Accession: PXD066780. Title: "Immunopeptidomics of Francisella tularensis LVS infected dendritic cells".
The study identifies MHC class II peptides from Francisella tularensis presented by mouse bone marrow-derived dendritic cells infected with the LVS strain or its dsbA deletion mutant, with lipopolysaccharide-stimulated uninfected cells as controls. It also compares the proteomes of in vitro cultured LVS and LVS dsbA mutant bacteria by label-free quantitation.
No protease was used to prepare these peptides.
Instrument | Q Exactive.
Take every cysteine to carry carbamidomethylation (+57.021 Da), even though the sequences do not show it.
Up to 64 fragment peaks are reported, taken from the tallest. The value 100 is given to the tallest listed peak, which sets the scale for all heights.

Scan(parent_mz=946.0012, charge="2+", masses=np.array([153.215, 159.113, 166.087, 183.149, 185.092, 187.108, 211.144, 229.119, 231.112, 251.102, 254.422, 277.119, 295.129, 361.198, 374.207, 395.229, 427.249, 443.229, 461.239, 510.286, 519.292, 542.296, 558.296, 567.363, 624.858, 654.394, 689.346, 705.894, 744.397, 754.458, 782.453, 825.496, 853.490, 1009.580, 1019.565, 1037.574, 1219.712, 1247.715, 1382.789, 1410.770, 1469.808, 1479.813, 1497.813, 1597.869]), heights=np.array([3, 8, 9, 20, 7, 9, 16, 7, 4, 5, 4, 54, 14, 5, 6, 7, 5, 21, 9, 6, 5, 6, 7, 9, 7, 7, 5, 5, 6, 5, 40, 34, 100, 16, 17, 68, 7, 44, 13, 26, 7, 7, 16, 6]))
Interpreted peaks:
166.087  y1 +F
295.129  y2 +E
567.363  b5
654.394  b6 +S
782.453  b7 +Q
853.490  b8 +A
427.249  b8++
1037.574  b10 +PS
519.292  b10++
1247.715  b12 +PL
1410.770  b13 +Y
705.894  b13++
1497.813  b14 +S
277.119  y2-H2O
1019.565  b10-H2O
510.286  b10-H2O++
1479.813  b14-H2O
754.458  a7
825.496  a8
1009.580  a10
1219.712  a12
1382.789  a13
1469.808  a14
159.113  int SV-CO
183.149  int PL-CO
185.092  int PS
187.108  int SV
211.144  int PL
229.119  int VE
251.102  int YS
374.207  int PLY
395.229  int PSPL
461.239  int SPLY
558.296  int PSPLY
Candidates, best first:
  TPRVLSQAPSPLYSVEF (prob. 99%)
Monoisotopic mass: 1889.9887 Da | Protein: Lysosomal alpha-glucosidase (Gaa, P70699) | Residues: 197-213 | Neutral mass: 1889.988 Da | Stretches of unproven order: T1-L5, P9-S10, P11-L12